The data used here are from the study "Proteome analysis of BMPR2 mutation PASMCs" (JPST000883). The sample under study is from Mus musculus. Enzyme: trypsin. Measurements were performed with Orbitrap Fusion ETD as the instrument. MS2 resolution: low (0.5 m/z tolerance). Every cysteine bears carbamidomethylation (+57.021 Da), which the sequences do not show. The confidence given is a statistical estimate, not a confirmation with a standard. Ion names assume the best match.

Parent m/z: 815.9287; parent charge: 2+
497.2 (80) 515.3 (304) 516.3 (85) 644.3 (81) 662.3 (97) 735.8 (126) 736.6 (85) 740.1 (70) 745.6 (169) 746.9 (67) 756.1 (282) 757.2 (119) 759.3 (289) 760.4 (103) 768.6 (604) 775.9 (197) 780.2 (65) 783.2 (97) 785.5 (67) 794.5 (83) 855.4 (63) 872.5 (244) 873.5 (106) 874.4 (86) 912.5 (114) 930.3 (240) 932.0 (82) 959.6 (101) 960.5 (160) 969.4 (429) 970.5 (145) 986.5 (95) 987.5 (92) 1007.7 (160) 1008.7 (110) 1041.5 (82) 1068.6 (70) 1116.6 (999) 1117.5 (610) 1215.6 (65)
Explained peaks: y9 (969.4) | y10 (1116.6) | y11 (1215.6) | b5 (515.3) | b10 (1068.6) | b5-H2O (497.2) | b6-H2O or y6-H2O (644.3) | y6 or b6 (662.3) | y7 or b7 (759.3) | y8 or b8 (872.5) | b5+i (516.3) | y9+i (970.5) | y10+i (1117.5)
Peptide candidates:
#1 NSTIVFPLPVDMLQG (99%)
Modified residues: none
Elemental formula: C74H119N17O22S
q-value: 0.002
Protein: Stomatin (Stom, P54116)
Protein's organism: Mus musculus
Precursor neutral mass: 1629.843 Da
Stretches of unproven order: N1-I4, P7-V10, D11-G15